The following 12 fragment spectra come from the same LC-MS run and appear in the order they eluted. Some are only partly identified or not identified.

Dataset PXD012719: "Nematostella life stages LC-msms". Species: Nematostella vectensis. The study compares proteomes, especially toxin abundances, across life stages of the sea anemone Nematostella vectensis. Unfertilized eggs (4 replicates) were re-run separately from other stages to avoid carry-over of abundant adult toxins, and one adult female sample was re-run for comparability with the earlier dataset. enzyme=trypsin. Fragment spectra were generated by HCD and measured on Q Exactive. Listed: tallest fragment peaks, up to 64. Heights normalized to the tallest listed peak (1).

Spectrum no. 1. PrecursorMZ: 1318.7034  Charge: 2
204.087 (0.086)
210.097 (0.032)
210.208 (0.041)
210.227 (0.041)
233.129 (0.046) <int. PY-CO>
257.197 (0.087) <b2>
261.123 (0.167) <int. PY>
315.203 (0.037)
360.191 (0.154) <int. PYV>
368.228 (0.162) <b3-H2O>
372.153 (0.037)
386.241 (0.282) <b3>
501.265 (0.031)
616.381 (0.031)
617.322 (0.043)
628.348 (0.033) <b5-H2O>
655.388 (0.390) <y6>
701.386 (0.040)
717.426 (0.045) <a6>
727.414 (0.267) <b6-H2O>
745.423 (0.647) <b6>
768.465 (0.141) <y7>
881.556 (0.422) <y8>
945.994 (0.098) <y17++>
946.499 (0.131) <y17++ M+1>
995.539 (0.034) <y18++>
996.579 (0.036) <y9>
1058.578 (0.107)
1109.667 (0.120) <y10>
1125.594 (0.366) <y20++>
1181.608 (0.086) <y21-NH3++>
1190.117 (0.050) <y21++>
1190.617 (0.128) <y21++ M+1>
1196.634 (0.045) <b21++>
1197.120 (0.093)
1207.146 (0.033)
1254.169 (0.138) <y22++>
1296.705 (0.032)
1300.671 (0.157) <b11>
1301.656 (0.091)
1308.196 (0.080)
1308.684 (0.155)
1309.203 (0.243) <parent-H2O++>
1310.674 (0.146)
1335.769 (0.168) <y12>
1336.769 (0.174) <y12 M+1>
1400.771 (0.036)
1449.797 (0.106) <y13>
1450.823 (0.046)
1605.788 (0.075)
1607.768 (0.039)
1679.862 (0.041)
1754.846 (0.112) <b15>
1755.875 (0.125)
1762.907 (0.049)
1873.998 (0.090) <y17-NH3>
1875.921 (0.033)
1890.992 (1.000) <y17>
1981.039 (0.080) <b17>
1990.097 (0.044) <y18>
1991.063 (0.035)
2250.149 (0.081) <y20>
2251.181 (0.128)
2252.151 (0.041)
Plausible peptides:
1. KKEPYVPNTENPELDILPTGRPK picked at isotope +1	99%
PTMs: none
Intensity explained: 78%
Source protein: deoxyhypusine synthase (NEMVEDRAFT_v1g172583, A7SNR4)
Position in protein: 72-94
Organism: Nematostella vectensis
Residues whose order the peaks leave open: P4-Y5, P7-E10, P12-E13, P18-R21, P22-K23

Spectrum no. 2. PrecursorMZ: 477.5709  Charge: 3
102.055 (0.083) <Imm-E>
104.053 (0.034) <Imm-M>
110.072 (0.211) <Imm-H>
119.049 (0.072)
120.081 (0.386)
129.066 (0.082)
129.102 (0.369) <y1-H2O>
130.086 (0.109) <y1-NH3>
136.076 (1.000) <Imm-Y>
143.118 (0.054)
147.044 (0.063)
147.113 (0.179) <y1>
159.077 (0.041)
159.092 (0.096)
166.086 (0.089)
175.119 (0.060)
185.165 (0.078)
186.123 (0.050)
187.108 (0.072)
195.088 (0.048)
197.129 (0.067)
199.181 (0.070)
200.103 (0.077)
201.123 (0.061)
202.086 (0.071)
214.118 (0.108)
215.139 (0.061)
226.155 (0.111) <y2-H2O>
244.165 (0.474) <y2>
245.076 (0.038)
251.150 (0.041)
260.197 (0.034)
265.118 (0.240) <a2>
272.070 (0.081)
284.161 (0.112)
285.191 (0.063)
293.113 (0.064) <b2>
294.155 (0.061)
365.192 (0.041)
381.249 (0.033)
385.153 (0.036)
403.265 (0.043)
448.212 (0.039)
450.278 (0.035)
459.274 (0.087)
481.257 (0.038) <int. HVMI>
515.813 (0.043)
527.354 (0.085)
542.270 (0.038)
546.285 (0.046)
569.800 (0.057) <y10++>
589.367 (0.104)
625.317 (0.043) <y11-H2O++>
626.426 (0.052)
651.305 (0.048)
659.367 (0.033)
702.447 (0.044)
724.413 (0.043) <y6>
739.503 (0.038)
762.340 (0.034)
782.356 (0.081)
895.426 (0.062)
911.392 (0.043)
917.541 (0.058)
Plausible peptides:
1. YEGDLEHVMIPK	70%

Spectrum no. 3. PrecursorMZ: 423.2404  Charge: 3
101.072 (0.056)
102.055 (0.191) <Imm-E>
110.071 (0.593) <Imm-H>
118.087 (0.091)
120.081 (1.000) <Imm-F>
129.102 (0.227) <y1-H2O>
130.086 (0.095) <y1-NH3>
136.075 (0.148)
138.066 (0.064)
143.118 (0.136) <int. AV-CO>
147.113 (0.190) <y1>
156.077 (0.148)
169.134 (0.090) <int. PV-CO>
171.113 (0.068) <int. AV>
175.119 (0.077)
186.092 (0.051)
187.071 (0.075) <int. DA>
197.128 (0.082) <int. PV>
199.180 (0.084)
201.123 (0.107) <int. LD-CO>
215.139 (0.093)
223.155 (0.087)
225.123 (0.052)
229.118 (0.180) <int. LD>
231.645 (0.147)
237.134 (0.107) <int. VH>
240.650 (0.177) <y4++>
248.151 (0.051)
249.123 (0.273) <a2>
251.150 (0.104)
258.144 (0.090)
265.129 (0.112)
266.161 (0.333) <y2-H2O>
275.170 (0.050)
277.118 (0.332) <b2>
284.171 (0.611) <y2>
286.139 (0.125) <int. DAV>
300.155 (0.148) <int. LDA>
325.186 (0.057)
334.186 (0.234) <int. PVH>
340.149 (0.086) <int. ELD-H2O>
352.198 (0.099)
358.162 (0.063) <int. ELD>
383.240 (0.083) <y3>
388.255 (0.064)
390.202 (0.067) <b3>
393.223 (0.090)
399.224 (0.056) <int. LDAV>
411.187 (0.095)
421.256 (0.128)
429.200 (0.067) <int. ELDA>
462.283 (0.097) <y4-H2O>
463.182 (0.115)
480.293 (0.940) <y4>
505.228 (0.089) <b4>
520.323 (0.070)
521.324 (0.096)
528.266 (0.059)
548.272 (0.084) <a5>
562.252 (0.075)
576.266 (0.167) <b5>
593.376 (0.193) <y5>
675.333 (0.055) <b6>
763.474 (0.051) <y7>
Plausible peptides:
1. FELDAVIPVHK	99%
PTMs: none
Intensity explained: 75%
Source protein: C2 domain-containing protein (NEMVEDRAFT_v1g98802, A7RZG6)
Position in protein: 1413-1423
Organism: Nematostella vectensis
Residues whose order the peaks leave open: F1-E2

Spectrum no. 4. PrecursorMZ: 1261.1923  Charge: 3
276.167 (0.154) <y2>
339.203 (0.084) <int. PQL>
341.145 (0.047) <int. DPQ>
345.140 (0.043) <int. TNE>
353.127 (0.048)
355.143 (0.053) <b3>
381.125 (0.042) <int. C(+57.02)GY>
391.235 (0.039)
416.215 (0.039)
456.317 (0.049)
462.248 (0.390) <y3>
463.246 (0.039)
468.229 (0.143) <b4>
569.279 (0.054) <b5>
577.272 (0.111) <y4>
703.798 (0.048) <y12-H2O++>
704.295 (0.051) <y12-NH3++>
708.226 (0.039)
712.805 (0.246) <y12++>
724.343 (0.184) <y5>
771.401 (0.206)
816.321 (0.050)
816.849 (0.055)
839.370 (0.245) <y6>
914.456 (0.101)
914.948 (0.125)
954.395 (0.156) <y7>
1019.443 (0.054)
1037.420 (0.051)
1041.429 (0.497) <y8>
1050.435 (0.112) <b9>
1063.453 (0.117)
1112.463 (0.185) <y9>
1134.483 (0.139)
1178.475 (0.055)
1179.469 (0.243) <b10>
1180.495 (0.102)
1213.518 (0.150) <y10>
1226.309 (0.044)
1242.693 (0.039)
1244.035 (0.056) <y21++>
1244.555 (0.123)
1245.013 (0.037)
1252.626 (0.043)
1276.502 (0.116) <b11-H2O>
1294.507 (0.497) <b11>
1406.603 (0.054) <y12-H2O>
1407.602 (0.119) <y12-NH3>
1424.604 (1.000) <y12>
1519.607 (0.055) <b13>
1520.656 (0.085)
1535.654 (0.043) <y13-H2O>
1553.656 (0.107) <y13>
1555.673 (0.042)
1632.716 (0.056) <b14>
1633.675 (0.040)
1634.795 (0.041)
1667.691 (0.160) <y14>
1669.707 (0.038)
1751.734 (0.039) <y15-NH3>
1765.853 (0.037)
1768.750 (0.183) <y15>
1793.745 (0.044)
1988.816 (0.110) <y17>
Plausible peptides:
1. C(+57.02)PPLTSC(+57.02)SFEDPQLC(+57.02)GYTNEPNTASDDFDWTR picked at isotope +1	99%
PTMs: carbamidomethylation on C1, carbamidomethylation on C7 and carbamidomethylation on C15
Intensity explained: 75%
Source protein: Uncharacterized protein (NEMVEDRAFT_v1g198667, A7RL30)
Position in protein: 2077-2108
Organism: Nematostella vectensis
Residues whose order the peaks leave open: C1-P3, S6-F9, P12-Q13, G16-Y17, P21-N22, T31-R32

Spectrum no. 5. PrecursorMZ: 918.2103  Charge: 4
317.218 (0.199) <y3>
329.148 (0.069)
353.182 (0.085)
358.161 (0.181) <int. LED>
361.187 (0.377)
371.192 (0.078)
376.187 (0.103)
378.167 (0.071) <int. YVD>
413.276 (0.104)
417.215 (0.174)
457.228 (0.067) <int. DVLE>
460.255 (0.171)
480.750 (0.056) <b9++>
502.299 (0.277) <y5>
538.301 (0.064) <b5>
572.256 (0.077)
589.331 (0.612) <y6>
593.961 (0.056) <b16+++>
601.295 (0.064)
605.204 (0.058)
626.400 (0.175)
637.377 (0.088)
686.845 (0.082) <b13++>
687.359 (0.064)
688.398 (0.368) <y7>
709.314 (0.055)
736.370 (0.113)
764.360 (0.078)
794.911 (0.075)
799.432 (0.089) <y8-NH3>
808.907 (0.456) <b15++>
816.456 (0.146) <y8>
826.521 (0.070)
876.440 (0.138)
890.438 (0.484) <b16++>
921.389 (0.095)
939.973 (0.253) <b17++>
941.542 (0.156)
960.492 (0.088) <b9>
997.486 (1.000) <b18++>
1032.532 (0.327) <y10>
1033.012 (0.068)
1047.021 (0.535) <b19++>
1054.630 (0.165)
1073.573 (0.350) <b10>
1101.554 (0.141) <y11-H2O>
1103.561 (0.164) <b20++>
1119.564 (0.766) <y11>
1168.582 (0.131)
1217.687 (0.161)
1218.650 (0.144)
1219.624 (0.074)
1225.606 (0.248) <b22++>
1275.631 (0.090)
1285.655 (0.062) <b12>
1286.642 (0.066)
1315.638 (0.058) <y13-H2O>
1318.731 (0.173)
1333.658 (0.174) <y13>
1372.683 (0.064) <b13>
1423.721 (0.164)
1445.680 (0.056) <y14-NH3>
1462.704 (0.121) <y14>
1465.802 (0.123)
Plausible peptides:
1. VSITHVGEHLPDSPFYVDVLEDVSDTQVSGQGLK picked at isotope +2	99%
PTMs: none
Intensity explained: 67%
Source protein: Calponin-homology (CH) domain-containing protein (NEMVEDRAFT_v1g240553, A7RTE6)
Position in protein: 432-465
Organism: Nematostella vectensis
Residues whose order the peaks leave open: V1-H5, V6-H9, P11-D12, P14-F15, D25-T26, G30-Q31, G32-K34

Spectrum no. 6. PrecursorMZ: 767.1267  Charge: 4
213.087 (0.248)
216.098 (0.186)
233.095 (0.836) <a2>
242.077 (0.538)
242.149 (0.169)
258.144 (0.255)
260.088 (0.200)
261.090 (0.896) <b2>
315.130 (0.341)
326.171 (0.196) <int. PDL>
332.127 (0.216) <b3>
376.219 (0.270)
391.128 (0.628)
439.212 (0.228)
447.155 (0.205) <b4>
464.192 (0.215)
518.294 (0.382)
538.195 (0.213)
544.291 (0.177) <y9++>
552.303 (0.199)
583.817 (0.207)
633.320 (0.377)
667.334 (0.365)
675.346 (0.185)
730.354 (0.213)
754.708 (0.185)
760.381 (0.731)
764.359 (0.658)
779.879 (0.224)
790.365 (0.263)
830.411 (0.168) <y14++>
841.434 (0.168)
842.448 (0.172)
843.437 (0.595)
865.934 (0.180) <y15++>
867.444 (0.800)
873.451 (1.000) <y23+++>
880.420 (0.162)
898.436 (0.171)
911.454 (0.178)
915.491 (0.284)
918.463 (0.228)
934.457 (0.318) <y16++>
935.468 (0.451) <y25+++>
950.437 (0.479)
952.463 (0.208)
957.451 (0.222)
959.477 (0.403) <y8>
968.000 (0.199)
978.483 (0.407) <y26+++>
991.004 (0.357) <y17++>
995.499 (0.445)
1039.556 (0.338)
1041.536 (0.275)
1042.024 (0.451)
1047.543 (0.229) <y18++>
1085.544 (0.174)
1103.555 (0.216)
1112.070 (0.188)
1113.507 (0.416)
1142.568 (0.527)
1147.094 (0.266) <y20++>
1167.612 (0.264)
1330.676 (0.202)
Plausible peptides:
1. MEADPDLAQILHALNETDKGDLIQEER picked at isotope +1	85%
PTMs: none
Intensity explained: 30%
Source protein: U5 small nuclear ribonucleoprotein 200 kDa helicase (NEMVEDRAFT_v1g158557, A7RH22)
Position in protein: 346-372
Organism: Nematostella vectensis
Residues whose order the peaks leave open: P5-L7, A8-Q9, L14-D18, G20-R27

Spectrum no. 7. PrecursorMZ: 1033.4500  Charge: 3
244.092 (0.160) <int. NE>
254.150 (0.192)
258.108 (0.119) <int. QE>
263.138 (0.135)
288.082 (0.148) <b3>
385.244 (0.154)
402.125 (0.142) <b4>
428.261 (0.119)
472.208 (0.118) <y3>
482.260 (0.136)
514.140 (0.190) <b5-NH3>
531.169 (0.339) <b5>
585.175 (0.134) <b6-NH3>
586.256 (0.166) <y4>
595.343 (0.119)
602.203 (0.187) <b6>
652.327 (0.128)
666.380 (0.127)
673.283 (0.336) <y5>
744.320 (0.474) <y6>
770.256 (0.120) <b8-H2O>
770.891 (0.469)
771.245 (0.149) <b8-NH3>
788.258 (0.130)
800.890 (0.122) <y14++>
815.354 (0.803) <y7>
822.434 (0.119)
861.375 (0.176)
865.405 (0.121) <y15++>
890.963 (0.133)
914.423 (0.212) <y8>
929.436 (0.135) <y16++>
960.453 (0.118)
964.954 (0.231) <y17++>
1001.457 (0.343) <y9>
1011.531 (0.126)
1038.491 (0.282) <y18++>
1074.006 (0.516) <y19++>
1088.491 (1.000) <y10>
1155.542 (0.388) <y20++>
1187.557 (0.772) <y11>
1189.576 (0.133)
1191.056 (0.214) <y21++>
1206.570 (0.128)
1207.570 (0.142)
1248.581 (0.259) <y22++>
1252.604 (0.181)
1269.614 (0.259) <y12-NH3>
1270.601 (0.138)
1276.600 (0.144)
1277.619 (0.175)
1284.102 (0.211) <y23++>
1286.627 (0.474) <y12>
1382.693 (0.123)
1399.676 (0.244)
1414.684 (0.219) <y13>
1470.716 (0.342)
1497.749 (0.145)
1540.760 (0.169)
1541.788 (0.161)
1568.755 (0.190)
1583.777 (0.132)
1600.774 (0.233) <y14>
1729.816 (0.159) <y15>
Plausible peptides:
1. DGDNEADAYAFAQEWQVVSSVAASNC(+57.02)HR picked at isotope +1	99%
PTMs: carbamidomethylation on C26
Intensity explained: 66%
Residues whose order the peaks leave open: D1-D3, C26-R28

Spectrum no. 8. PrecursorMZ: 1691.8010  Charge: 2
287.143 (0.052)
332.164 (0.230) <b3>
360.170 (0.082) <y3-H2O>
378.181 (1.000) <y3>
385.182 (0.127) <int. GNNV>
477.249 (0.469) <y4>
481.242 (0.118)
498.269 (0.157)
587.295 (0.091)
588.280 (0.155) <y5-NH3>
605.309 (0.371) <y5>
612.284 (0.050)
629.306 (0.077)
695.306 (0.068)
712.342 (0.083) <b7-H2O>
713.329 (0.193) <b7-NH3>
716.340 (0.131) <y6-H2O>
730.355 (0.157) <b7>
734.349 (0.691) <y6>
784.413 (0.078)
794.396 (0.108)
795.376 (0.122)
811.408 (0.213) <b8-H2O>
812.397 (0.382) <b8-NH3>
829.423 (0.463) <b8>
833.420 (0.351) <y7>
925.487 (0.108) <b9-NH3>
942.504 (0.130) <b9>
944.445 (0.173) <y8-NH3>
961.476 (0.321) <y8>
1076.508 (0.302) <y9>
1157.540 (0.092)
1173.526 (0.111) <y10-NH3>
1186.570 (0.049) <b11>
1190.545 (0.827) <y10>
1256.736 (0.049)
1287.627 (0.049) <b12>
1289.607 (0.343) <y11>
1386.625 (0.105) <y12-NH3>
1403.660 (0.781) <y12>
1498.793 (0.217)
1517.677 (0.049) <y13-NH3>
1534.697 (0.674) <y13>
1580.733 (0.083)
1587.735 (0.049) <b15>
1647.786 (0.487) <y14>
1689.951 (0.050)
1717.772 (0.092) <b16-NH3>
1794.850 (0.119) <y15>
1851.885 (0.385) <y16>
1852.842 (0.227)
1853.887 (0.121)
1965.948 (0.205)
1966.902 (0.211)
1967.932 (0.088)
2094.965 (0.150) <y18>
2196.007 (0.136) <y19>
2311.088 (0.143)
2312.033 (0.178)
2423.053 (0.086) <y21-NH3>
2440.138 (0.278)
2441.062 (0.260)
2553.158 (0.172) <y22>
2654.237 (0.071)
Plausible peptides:
1. SLMIGNNVIEDTENGFLMNVNDQVEQVC(+57.02)AK picked at isotope +1	60%
2. SLMIGNNVIEDTEN(+0.98)GFLMNVNDQVEQVC(+57.02)AK	40%
A deamidated peptide is hard to tell from a heavier isotope of the unmodified one.
Source protein: Palmitoyl-protein thioesterase 1 (NEMVEDRAFT_v1g187212, A7S9F2)
Position in protein: 29-58
Organism: Nematostella vectensis

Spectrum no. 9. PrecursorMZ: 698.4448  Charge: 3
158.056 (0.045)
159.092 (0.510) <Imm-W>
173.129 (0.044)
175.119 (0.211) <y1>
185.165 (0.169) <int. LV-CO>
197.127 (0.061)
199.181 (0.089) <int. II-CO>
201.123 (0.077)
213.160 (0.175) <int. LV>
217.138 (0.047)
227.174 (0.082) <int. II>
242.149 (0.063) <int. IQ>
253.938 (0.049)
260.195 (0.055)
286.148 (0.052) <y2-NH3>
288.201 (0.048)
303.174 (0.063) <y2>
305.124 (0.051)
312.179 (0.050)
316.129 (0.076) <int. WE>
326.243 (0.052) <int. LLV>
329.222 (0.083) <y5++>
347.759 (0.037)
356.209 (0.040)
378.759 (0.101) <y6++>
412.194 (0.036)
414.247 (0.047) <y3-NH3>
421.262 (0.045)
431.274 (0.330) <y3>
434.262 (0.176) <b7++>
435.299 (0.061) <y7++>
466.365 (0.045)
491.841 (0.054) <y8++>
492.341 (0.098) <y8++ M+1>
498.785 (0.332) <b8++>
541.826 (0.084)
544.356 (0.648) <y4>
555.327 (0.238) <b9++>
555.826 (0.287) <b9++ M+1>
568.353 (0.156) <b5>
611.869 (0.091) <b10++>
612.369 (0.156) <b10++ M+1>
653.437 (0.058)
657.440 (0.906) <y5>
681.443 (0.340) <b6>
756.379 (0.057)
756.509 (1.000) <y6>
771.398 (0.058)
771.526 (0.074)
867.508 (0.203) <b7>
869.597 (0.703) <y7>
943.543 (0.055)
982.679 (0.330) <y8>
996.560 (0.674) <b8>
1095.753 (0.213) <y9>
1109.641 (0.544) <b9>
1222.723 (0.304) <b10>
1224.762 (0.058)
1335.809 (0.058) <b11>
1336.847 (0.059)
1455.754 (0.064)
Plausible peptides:
1. GRIIQLWELLLVLIKQR picked at isotope +2	99%
PTMs: none
Intensity explained: 88%
Source protein: Spectrin beta chain (NEMVEDRAFT_v1g165235, A7S1C0)
Position in protein: 473-489
Organism: Nematostella vectensis
Residues whose order the peaks leave open: G1-Q5

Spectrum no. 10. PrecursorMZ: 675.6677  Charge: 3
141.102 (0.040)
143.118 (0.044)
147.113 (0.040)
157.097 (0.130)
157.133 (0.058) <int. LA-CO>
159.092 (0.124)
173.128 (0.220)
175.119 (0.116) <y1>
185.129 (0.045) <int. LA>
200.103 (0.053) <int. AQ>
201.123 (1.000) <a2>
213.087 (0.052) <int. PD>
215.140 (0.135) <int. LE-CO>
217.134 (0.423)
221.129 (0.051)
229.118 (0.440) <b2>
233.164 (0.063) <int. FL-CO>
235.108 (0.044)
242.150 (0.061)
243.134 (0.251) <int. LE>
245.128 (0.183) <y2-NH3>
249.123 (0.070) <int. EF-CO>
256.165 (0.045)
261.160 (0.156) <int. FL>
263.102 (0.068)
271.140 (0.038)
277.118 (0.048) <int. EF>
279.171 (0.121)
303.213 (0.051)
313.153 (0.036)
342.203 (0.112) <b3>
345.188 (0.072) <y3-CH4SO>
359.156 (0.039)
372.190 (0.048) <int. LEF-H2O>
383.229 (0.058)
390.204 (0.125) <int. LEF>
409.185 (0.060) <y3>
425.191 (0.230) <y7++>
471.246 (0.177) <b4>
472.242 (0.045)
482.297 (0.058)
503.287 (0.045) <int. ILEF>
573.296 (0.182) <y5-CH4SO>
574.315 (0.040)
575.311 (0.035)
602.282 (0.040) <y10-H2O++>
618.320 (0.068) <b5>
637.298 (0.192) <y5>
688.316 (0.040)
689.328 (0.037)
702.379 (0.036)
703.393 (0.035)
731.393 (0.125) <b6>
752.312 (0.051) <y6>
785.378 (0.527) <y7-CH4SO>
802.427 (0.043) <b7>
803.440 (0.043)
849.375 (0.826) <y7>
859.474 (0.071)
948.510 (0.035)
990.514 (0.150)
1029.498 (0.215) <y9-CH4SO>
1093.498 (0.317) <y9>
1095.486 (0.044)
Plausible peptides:
1. DILEFLAQPFPDIDM(+15.99)SR picked at isotope +2	99%
PTMs: oxidation on M15
Intensity explained: 73%
Source protein: Laminin subunit beta-1 (NEMVEDRAFT_v1g187372, A7S9X8)
Position in protein: 1478-1494
Organism: Nematostella vectensis
Residues whose order the peaks leave open: D1-I2, P9-F10, I13-D14, M15-S16

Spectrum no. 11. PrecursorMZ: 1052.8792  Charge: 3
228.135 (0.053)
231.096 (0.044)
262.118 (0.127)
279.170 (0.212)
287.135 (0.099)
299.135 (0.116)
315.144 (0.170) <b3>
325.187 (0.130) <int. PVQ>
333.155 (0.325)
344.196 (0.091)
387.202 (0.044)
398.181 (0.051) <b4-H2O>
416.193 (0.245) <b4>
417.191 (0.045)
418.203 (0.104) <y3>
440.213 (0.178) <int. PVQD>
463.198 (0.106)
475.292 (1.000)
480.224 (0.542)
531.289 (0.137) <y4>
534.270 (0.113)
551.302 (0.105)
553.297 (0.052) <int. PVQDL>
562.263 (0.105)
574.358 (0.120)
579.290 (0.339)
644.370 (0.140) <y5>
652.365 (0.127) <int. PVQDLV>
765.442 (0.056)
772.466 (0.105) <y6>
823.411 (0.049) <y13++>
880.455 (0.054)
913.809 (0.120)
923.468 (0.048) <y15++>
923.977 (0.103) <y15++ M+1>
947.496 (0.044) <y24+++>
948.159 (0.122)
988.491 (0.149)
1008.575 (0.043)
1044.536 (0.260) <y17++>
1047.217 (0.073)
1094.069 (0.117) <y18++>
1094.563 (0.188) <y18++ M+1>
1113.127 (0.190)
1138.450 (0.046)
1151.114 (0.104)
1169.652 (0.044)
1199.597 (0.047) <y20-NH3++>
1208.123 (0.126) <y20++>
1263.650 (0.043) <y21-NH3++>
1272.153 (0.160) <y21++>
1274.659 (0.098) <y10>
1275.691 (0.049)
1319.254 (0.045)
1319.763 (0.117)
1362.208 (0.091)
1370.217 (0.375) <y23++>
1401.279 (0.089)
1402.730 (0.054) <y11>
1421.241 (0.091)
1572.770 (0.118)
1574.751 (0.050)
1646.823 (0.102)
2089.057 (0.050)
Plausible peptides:
1. AGWTPVQDLVIESLNEQMEELKLLQDR picked at isotope +2	99%
PTMs: none
Intensity explained: 37%
Source protein: Dystrophin (NEMVEDRAFT_v1g105253, A7S5C8)
Position in protein: 212-238
Organism: Nematostella vectensis
Residues whose order the peaks leave open: A1-W3, P5-V6, D8-L9, I11-E12, S13-L14, N15-E16, M18-L21, Q25-R27

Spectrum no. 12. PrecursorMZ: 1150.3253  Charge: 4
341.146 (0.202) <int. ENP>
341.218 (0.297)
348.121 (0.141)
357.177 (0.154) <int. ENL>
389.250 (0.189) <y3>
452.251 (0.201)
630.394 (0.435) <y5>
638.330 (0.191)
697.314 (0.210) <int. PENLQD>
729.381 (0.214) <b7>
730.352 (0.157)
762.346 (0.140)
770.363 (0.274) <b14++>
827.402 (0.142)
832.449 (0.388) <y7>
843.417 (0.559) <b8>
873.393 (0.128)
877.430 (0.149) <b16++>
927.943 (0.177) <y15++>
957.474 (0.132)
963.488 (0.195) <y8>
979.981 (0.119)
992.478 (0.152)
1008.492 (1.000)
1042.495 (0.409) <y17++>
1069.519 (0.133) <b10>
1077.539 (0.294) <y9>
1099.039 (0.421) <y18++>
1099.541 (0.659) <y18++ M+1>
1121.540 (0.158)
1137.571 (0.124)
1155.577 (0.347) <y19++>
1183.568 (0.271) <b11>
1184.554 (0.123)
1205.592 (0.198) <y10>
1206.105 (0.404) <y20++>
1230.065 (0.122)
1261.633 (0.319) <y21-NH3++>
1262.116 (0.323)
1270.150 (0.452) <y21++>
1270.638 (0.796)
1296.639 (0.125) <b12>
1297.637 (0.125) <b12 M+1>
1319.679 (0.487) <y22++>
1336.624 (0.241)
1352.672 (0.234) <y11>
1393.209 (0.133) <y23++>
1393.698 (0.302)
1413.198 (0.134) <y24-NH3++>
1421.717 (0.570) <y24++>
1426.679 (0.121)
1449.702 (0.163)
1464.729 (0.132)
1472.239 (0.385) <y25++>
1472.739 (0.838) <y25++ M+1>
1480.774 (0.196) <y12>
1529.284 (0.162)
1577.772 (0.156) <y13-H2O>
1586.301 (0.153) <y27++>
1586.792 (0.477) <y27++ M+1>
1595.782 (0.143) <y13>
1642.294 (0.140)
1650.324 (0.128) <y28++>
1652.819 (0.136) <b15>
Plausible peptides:
1. IKSGDVENPENLQDLTGFVQTLLTQMQDKFQNMSDQIITR picked at isotope +3	95%
PTMs: none
Intensity explained: 67%
Source protein: Heat shock factor-binding protein 1 (NEMVEDRAFT_v1g237320, A7SJY7)
Position in protein: 6-45
Organism: Nematostella vectensis
Residues whose order the peaks leave open: I1-E7, P9-E10, T24-Q25, M26-Q27, S34-D35, Q36-I37, I38-R40